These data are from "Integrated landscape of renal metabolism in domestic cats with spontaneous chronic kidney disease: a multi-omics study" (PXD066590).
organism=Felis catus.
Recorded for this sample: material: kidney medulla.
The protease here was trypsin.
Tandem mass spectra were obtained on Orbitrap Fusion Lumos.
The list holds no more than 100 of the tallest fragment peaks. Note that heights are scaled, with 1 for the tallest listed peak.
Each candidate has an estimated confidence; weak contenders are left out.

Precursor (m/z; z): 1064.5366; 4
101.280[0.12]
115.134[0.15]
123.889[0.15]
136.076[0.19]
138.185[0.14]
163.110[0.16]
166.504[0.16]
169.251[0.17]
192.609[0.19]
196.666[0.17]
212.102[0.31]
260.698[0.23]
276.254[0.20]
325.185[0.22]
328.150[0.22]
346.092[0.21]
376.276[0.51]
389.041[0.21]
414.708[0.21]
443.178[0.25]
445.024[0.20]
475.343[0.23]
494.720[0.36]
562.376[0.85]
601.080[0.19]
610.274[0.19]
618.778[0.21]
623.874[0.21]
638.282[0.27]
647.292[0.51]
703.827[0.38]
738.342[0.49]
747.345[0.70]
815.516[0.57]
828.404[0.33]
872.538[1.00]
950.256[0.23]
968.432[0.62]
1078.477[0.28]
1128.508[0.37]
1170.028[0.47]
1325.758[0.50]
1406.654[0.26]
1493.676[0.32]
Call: [TMT6plex]-GSETSHC[Carbamidomethyl]FTGLSPETDYGVTVFVQTPNLEGPGVSVK[TMT6plex], very likely
Molecular formula: C182[13C]8H294N44[15N]2O62S; Monoisotopic mass: 4254.1196 Da; Matched intensity: 70%; Backbone bonds with an ion: 14 of 35; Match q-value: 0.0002; Protein: Collagen type XII alpha 1 chain (COL12A1, A0ABI7XGY5); Position in protein: 2251-2286; Organism: Felis catus; Observed mass: 4254.117 Da; Stretches of unproven order: G1-H6, F8-T9, P13-D16, Y17-G18, V19-T25, P26-E29, P31-V33
Peak identities: 872.538 y7, 562.376 y3, 747.345 b12^2, 968.432 b16^2, 815.516 y6, 647.292 b10^2, 376.276 y1, 1325.758 y11, 738.342 b12-18^2, 703.827 b11^2, 494.720 b7^2, 828.404 b6, 1493.676 b12, 212.102 internal PN, 1078.477 b18^2, 638.282 b10-18^2, 1406.654 b11, 443.178 internal PETD, 475.343 y2, 325.185 internal PNL, 328.150 internal PET, 618.778 b9^2, 414.708 b6^2, 136.076 Y immonium